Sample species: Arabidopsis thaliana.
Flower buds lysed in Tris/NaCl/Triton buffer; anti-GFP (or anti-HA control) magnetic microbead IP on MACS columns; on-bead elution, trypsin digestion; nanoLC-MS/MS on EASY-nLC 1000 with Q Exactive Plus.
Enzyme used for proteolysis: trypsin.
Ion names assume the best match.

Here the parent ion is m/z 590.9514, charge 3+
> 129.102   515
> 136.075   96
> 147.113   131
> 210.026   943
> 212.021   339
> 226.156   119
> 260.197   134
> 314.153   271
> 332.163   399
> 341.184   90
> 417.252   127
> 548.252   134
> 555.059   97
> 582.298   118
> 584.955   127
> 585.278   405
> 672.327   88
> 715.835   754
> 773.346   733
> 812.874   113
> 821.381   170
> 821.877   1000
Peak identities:
672.327  y12++
715.835  y13++
773.346  y14++
821.877  y15++
548.252  y15+++
226.156  b2
341.184  b3
812.874  y15-H2O++
584.955  prec-H2O+++
585.278  prec-NH3+++
136.075  imm Y
Match: KPN(+0.98)SGYGGRTEVEYGR
Match probability: 0.90
Formula: C75H115N23O27 | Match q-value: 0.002 | Residues whose order the peaks leave open: G5-R16